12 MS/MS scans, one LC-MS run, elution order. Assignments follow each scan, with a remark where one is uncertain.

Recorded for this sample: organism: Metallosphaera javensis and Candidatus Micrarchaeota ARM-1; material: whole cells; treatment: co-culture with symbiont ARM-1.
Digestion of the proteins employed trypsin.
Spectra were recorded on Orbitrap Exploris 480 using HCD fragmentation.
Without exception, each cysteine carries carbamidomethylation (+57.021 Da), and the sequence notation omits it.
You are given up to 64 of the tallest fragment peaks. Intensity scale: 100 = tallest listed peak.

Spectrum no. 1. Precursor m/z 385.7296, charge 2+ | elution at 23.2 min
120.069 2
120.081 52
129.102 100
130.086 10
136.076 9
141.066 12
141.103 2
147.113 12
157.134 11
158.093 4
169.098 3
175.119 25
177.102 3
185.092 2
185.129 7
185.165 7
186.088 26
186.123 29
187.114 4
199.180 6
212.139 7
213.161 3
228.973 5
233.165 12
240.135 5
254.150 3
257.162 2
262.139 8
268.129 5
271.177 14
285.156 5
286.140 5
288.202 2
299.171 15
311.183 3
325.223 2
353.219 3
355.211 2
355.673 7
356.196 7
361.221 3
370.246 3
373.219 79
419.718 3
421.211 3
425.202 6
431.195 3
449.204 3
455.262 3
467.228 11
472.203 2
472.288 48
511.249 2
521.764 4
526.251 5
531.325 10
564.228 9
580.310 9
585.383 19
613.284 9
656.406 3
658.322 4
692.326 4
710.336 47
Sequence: GGALVPTR 0.75
Annotated peaks: 158.09 (a3) | 175.12 (y1) | 186.09 (b3) | 271.18 (a4) | 299.17 (b4) | 355.21 (y3-H2O) | 356.20 (y3-NH3) | 373.22 (y3) | 455.26 (y4-NH3) | 472.29 (y4) | 656.41 (y6)

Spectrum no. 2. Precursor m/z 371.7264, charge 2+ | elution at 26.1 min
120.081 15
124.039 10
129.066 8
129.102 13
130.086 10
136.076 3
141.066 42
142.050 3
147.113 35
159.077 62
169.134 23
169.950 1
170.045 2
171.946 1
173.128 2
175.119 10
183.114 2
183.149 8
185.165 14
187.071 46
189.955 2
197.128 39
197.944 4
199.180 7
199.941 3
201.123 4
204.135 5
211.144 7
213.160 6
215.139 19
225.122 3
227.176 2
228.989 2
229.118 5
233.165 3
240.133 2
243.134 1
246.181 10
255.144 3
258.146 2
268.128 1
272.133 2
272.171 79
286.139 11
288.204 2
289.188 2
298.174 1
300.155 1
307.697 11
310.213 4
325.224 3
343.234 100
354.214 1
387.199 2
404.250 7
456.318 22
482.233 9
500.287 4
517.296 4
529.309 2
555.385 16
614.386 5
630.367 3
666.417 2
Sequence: GAPISIGK 0.35
Annotated peaks: 129.07 (b2) | 129.10 (y1-H2O) | 130.09 (y1-NH3) | 147.11 (y1) | 204.14 (y2) | 307.70 (y6 2+) | 404.25 (y4) | 614.39 (y6)

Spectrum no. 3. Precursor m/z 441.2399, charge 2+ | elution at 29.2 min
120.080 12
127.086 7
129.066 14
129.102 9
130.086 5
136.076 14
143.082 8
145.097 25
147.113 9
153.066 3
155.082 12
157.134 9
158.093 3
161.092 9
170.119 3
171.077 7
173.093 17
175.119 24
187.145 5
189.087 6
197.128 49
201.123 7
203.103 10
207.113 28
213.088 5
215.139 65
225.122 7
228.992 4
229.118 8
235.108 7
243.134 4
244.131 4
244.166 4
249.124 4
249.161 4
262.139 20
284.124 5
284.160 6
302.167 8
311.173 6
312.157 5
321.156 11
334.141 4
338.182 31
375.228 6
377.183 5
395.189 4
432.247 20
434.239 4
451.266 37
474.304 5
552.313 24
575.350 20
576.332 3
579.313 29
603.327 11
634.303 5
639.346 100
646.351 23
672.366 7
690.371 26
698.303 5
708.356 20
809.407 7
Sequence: EISTLYR 0.90
Monoisotopic mass: 880.4654 Da
Annotated peaks: 136.08 (immonium Y) | 158.09 (y1-NH3) | 175.12 (y1) | 215.14 (a2) | 225.12 (b2-H2O) | 243.13 (b2) | 302.17 (a3) | 311.17 (y5-H2O 2+) | 312.16 (b3-H2O) | 321.16 (y2-NH3) | 338.18 (y2) | 434.24 (y3-NH3) | 451.27 (y3) | 552.31 (y4) | 639.35 (y5)

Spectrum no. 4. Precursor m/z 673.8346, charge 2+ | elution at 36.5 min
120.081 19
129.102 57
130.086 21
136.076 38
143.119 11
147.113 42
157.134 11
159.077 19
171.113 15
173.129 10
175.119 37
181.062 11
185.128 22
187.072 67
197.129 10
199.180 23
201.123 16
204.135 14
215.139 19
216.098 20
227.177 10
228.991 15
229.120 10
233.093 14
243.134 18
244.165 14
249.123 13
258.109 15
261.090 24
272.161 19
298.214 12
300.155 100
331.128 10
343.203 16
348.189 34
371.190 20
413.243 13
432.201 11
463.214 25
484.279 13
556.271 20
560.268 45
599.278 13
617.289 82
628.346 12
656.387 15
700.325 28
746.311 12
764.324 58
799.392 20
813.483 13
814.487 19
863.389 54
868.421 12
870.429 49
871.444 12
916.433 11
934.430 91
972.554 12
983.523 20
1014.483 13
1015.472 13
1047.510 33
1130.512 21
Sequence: not identified

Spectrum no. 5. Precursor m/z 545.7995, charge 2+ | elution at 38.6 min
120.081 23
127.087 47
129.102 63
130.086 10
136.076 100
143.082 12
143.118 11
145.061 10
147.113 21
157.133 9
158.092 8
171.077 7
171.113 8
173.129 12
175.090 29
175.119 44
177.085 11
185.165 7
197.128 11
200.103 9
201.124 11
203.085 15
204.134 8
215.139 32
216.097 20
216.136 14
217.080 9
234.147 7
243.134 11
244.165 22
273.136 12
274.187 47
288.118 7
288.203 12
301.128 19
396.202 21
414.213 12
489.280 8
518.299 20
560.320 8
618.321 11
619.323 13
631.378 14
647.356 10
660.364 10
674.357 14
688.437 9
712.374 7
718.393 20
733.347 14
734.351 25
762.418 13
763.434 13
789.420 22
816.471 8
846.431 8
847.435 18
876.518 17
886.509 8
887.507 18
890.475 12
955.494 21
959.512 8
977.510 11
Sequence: LSTAAEIMVR 0.95
Monoisotopic mass: 1089.5852 Da
Annotated peaks: 158.09 (y1-NH3) | 173.13 (a2) | 175.12 (y1) | 201.12 (b2) | 274.19 (y2) | 647.36 (y5) | 718.39 (y6) | 890.48 (y8) | 977.51 (y9)

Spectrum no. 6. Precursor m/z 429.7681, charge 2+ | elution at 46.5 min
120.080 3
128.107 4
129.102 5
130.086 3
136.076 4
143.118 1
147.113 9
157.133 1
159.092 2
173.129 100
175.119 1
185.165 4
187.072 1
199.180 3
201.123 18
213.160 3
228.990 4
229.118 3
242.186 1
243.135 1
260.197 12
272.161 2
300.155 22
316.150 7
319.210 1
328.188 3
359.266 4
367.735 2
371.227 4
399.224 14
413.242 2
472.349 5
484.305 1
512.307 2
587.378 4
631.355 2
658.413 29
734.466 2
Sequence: SIADIVIK 0.95
Monoisotopic mass: 857.5222 Da
Annotated peaks: 129.10 (y1-H2O) | 130.09 (y1-NH3) | 147.11 (y1) | 173.13 (a2) | 185.17 (internal-IV-CO) | 187.07 (internal-AD) | 201.12 (b2) | 213.16 (internal-IV) | 229.12 (internal-DI) | 242.19 (y2-H2O) | 260.20 (y2) | 272.16 (b3) | 300.16 (internal-IAD) | 328.19 (internal-DIV) | 359.27 (y3) | 399.22 (internal-ADIV) | 413.24 (internal-IADI) | 472.35 (y4) | 587.38 (y5) | 658.41 (y6)

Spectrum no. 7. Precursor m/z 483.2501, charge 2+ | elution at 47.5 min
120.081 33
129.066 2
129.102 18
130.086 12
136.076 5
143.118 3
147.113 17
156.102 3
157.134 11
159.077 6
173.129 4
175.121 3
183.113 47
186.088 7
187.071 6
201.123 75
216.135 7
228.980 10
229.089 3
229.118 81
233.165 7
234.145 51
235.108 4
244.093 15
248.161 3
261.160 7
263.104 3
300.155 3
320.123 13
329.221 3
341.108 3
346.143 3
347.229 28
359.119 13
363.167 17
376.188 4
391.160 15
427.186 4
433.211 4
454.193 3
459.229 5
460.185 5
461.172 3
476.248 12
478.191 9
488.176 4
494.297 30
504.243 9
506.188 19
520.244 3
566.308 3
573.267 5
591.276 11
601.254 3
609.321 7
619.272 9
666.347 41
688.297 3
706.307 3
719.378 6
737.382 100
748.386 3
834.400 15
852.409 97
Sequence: unknown

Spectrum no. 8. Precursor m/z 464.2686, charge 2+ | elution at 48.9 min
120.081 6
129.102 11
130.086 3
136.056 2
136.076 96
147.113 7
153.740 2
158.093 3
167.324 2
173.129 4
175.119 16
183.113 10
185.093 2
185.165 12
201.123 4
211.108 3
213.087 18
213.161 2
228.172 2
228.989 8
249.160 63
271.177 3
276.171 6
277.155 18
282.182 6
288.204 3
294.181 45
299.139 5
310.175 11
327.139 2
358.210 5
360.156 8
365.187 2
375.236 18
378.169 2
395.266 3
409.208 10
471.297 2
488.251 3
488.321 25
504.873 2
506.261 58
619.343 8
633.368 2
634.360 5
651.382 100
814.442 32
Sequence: LYYLSLR 0.98
Monoisotopic mass: 926.5226 Da
Annotated peaks: 136.08 (immonium Y) | 158.09 (y1-NH3) | 173.13 (internal-LS-CO) | 175.12 (y1) | 183.11 (internal-LS-H2O) | 201.12 (internal-LS) | 249.16 (a2) | 271.18 (y2-NH3) | 277.16 (b2) | 288.20 (y2) | 358.21 (y3-NH3) | 375.24 (y3) | 471.30 (y4-NH3) | 488.32 (y4) | 633.37 (y5-H2O) | 634.36 (y5-NH3) | 651.38 (y5) | 814.44 (y6)

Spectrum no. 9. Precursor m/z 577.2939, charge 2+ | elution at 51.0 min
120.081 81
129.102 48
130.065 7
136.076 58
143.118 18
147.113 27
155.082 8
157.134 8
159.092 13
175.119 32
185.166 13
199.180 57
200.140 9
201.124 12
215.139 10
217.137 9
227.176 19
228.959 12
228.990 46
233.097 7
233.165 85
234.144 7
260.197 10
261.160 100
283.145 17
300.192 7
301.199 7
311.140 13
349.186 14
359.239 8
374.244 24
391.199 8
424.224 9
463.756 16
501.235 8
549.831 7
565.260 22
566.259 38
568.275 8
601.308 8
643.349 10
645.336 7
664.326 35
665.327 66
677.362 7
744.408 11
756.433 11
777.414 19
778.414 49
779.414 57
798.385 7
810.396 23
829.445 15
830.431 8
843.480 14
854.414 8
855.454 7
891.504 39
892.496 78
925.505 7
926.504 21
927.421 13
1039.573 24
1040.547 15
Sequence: unknown

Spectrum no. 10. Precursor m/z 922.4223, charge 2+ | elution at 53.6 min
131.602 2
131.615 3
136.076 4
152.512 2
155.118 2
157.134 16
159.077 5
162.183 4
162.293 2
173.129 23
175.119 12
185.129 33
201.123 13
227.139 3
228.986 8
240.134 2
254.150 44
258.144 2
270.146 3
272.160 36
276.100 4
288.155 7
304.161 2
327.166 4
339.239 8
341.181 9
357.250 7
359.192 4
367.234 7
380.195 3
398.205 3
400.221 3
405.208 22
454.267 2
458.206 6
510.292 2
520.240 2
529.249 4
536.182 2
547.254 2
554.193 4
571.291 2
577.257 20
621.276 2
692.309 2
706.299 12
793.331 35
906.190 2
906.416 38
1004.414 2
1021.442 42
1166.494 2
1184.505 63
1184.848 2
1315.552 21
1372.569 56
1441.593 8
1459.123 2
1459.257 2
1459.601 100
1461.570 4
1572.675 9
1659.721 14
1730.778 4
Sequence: none found

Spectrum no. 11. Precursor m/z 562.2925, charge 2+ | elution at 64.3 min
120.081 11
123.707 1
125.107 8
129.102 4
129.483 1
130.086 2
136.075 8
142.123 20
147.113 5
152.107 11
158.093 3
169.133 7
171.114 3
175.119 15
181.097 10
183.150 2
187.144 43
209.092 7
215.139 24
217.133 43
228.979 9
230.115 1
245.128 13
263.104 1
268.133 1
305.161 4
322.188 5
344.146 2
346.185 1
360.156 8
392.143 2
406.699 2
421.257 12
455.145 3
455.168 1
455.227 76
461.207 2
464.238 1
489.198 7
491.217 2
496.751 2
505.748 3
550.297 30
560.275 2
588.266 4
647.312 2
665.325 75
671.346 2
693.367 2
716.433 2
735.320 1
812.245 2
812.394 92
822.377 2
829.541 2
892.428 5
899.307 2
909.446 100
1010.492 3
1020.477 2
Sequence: LTPFDEVFR 0.99
Monoisotopic mass: 1122.5710 Da
Annotated peaks: 120.08 (immonium F) | 158.09 (y1-NH3) | 175.12 (y1) | 187.14 (a2) | 215.14 (b2) | 217.13 (internal-PF-CO) | 245.13 (internal-PF) | 263.10 (internal-FD) | 305.16 (y2-NH3) | 322.19 (y2) | 344.15 (internal-DEV) | 360.16 (internal-PFD) | 392.14 (internal-FDE) | 406.70 (y6 2+) | 421.26 (y3) | 455.23 (y7 2+) | 489.20 (internal-PFDE) | 496.75 (y8-H2O 2+) | 505.75 (y8 2+) | 550.30 (y4) | 588.27 (internal-PFDEV) | 647.31 (y5-H2O) | 665.33 (y5) | 812.39 (y6) | 909.45 (y7) | 1010.49 (y8)

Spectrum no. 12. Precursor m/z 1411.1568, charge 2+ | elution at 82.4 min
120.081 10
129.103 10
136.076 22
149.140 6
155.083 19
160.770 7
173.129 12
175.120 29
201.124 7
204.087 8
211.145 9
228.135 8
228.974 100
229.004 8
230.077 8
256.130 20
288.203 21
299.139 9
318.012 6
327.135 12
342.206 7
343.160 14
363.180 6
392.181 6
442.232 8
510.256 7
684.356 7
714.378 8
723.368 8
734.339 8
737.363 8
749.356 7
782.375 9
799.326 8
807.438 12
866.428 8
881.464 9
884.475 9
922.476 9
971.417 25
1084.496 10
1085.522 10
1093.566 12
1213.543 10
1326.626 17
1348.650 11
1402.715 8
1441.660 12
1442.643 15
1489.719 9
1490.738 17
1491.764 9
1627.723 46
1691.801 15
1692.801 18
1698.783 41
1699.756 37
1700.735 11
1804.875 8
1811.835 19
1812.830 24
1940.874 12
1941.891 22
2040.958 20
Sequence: YYLDNLVELAGEDLEITACEFGMR 0.99
Monoisotopic mass: 2820.2986 Da
Annotated peaks: 120.08 (immonium F) | 136.08 (immonium Y) | 175.12 (y1) | 299.14 (a2) | 327.14 (b2) | 342.21 (internal-LVE) | 343.16 (internal-LDN) | 363.18 (y3) | 392.18 (internal-YLD) | 442.23 (internal-DNLV) | 510.26 (y4) | 782.38 (b6) | 799.33 (y6) | 971.42 (y8) | 1084.50 (y9) | 1213.54 (y10) | 1326.63 (y11) | 1441.66 (y12) | 1627.72 (y14) | 1811.84 (y16) | 1812.83 (y16 iso1) | 1940.87 (y17) | 1941.89 (y17 iso1)